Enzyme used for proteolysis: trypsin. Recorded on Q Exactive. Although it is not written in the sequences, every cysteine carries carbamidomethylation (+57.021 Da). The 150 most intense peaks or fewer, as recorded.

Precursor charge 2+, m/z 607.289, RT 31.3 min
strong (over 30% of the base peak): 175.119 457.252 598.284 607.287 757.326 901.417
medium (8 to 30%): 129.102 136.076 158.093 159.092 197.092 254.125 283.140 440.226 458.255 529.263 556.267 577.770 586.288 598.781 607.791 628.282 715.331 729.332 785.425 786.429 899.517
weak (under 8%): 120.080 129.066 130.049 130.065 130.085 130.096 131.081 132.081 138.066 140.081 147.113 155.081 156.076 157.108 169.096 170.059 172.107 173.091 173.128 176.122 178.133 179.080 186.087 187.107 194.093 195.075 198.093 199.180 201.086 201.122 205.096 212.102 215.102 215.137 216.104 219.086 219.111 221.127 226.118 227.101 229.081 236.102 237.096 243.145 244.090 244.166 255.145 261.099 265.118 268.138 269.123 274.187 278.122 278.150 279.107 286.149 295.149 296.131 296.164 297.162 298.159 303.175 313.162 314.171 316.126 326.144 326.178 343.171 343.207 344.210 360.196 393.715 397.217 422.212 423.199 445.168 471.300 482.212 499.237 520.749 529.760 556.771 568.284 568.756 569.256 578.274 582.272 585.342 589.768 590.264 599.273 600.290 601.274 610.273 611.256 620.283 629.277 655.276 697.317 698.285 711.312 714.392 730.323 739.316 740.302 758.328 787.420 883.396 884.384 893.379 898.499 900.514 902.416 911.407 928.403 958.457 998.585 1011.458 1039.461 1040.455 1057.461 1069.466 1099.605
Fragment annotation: precursor++ = 607.287, y4+ = 457.252, y1+ = 175.119, y7+ = 901.417, b5+ = 757.326, precursor-H2O++ = 598.284, precursor++ isotope = 607.791, b4+ = 628.282, y4-NH3+ = 440.226, a5+ = 729.332, immonium W = 159.092, y8++ = 529.263, y6+ = 715.331, y5+ = 586.288, precursor-H2O++ isotope = 598.781, int(PGQ) = 283.140, y4+ isotope = 458.255, y1-NH3+ = 158.093, b5-H2O+ = 739.316, b7+ = 911.407, y7+ isotope = 902.416, a4+ = 600.290, b8+ = 1039.461, b2+ = 313.162, y5-H2O+ = 568.284, b4-H2O+ = 610.273, a1+ = 129.066, a8+ = 1011.458, b5+ isotope = 758.328, y8-NH3++ = 520.749, y7-NH3+ = 884.384, y2+ = 303.175, b2-H2O+ = 295.149, y2-NH3+ = 286.149, b7-H2O+ = 893.379, y3+ = 360.196, int(PG) = 155.081, b3+ = 499.237, y7-H2O+ = 883.396, int(GQ) = 186.087, y8++ isotope = 529.760, b8+ isotope = 1040.455, b5-NH3+ = 740.302, y3-NH3+ = 343.171, b3-NH3+ = 482.212, int(RWEE) = 601.274, y1-H2O+ = 157.108, b4-NH3+ = 611.256, int(EP) = 227.101, y1+ isotope = 176.122
Plausible peptides:
  (+42.01)-NRWEEPGQR [90%]
PTMs: acetylation on the N-terminus; Bond coverage: 8 of 8; Observed mass: 1212.563 Da; Stretches of unproven order: none